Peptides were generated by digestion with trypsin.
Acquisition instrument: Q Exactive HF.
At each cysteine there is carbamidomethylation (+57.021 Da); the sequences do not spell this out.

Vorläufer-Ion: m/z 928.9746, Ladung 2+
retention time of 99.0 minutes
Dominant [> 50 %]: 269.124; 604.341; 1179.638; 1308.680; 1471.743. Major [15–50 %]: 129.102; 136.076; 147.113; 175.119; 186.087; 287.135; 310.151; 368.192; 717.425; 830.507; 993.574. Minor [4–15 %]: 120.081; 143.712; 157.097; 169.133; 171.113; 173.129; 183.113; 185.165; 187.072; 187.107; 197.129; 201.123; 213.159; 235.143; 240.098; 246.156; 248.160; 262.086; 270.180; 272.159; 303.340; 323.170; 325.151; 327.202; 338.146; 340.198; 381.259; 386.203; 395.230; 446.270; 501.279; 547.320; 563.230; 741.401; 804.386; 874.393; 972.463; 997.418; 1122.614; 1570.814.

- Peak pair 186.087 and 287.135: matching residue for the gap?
  The gap comes to 101.048. The residue that fits is threonine (T), residue mass 101.048.

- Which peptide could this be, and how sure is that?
  ANTVYEGEYLLGTSIAR
Certainty: 0.99

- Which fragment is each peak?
  136.08	immonium Y
171.11	internal LG
173.13	internal TV-CO
175.12	y1
183.11	internal TV-H2O
186.09	b2
187.07	internal EG
201.12	internal TV
246.16	y2
269.12	b3-H2O
272.16	internal LGT
287.14	b3
368.19	b4-H2O
386.20	b4
446.27	y4
547.32	y5
604.34	y6
717.43	y7
830.51	y8
993.57	y9
1122.61	y10
1179.64	y11
1308.68	y12
1471.74	y13
1570.81	y14

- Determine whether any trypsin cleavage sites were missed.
  None were missed.

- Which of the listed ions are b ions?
  b2, b3 and b4.

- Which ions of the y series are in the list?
  y1, y2, y4, y5, y6, y7, y8, y9, y10, y11, y12, y13 and y14.